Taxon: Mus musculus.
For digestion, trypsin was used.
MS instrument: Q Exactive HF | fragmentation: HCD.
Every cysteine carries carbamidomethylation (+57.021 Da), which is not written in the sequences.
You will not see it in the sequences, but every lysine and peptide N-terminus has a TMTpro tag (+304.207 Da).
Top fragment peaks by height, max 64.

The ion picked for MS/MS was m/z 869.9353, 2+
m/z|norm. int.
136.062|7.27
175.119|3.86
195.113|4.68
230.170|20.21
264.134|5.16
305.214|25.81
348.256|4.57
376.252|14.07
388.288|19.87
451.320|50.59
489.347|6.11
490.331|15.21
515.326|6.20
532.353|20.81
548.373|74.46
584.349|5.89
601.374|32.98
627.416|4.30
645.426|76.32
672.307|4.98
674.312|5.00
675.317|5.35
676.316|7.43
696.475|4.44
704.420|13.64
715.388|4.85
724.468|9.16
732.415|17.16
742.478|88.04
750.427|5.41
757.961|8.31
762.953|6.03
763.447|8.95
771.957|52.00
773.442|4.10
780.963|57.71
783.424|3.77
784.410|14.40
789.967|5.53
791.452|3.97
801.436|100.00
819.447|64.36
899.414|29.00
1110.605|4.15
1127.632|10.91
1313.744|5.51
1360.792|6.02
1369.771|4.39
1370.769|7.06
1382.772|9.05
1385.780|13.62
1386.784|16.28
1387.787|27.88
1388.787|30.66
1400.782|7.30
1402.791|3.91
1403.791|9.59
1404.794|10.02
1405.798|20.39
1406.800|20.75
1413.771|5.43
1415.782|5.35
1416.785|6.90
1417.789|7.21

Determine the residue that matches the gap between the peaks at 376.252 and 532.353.
The interval measures 156.101 and matches arginine (R), residue mass 156.101.

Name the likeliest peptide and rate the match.
ARS[Phospho]MS[Phospho]PPPK
P(correct): 99%

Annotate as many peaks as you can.
ion	m/z
intact tag	305.214
a1	348.256
b1	376.252
y1	451.320
b2-NH3	515.326
b2	532.353
y2	548.373
b3-H3PO4	601.374
y3-H2O	627.416
y3	645.426
y4-H2O	724.468
b4-H3PO4	732.415
y4	742.478
b5-H3PO4	899.414

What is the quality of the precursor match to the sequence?
Taking 869.9340 as the calculated m/z, the error equals +1.4 ppm.